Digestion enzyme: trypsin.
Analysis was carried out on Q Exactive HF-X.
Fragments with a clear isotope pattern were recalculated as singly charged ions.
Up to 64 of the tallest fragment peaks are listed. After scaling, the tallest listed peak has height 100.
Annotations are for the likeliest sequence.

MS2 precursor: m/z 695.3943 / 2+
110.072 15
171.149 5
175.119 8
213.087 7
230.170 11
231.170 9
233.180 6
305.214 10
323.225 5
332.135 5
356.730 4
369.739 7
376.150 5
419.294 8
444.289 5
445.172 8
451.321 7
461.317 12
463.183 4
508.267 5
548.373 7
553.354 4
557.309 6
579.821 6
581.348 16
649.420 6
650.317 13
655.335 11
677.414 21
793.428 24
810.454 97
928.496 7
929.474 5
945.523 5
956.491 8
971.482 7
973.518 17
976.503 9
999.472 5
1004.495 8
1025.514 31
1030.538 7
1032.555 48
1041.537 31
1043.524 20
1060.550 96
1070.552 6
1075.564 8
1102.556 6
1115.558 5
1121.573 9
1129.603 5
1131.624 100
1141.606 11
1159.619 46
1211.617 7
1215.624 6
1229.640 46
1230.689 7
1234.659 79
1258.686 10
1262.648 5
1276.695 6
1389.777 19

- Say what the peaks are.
  immonium H at 110.072, y_2 at 231.170, cleaved tag at 305.214, internal-PDY at 376.150, b_1 at 461.317, internal-PDYS at 463.183, b_2-NH3 at 581.348, b_3-H2O at 677.414, b_4-NH3 at 793.428, b_4 at 810.454, y_8 at 929.474, a_5 at 945.523, b_5-NH3 at 956.491, b_5 at 973.518, a_6 at 1032.555, b_6-NH3 at 1043.524, b_6 at 1060.550, a_7 at 1131.624, b_7-H2O at 1141.606, b_7 at 1159.619, a_8 at 1230.689, b_8 at 1258.686, precursor at 1389.777

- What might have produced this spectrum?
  {"[TMTpro]-RHPDYSVVL": "99%"}

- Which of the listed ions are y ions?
  y2 and y8.

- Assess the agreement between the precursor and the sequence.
  +0.3 ppm, based on a calculated m/z of 695.3941.

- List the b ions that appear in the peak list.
  b1, b4, b5, b6, b7 and b8.